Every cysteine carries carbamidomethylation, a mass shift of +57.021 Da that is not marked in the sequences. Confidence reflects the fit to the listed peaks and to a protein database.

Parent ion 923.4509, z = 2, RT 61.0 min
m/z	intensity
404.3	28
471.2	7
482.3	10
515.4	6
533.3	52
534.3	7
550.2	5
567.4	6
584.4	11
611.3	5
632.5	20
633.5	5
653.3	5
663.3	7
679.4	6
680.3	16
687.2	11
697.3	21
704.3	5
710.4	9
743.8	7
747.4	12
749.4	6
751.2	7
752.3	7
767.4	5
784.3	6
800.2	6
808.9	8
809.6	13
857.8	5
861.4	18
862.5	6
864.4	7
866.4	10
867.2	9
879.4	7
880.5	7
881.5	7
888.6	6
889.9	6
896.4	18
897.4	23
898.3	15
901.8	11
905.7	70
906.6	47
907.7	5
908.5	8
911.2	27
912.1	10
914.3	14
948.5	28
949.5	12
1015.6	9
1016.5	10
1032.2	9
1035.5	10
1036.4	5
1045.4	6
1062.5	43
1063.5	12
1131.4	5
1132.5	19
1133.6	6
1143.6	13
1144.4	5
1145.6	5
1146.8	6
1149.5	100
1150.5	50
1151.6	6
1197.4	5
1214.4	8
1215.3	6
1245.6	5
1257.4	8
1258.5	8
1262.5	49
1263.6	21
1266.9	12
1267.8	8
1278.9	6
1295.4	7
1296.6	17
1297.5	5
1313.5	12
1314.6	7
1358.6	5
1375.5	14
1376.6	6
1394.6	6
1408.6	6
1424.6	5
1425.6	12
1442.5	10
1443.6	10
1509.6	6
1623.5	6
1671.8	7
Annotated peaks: 404.3 [y3], 533.3 [y4], 747.4 [y6], 861.4 [y7], 948.5 [y8], 1062.5 [y9], 1149.5 [y10], 1262.5 [y11], 1375.5 [y12], 471.2 [b4], 584.4 [b5], 697.3 [b6], 784.3 [b7], 1313.5 [b12], 1442.5 [b13], 1671.8 [b15], 1045.4 [y9-NH3], 1132.5 [y10-NH3], 1245.6 [y11-NH3], 1358.6 [y12-NH3], 567.4 [b5-NH3], 679.4 [b6-H2O], 680.3 [b6-NH3], 767.4 [b7-NH3], 880.5 [b8-H2O], 1296.6 [b12-NH3], 1424.6 [b13-H2O], 1425.6 [b13-NH3], 914.3 [parent-H2O 2+], 534.3 [y4 M+1], 862.5 [y7 M+1], 949.5 [y8 M+1], 1063.5 [y9 M+1], 1133.6 [y10-NH3 M+1], 1150.5 [y10 M+1], 1263.6 [y11 M+1], 1297.5 [b12-NH3 M+1], 1314.6 [b12 M+1], 1376.6 [y12 M+1], 1443.6 [b13 M+1]
Proposed peptides:
#1 LNDQLLSNSNDVETQR - secure
Molecular formula: C74H124N24O31; Monoisotopic mass: 1844.8864 Da; Explained intensity: 53%; Bonds covered: 10 of 15; Source protein: Spindle assembly checkpoint component MAD1 (MAD1, P40957); Location: 508-523; Species: Saccharomyces cerevisiae

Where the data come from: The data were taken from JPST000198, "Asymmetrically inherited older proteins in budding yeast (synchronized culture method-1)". Source organism: Saccharomyces cerevisiae. Conditions of this sample: material: daughter cells; treatment: alpha-factor synchronization; time: one cell cycle after G1 release; fraction: fraction 2. The proteins were cleaved with trypsin. Tandem mass spectra were obtained on LTQ Orbitrap. Fragment m/z values are accurate only to about 0.5.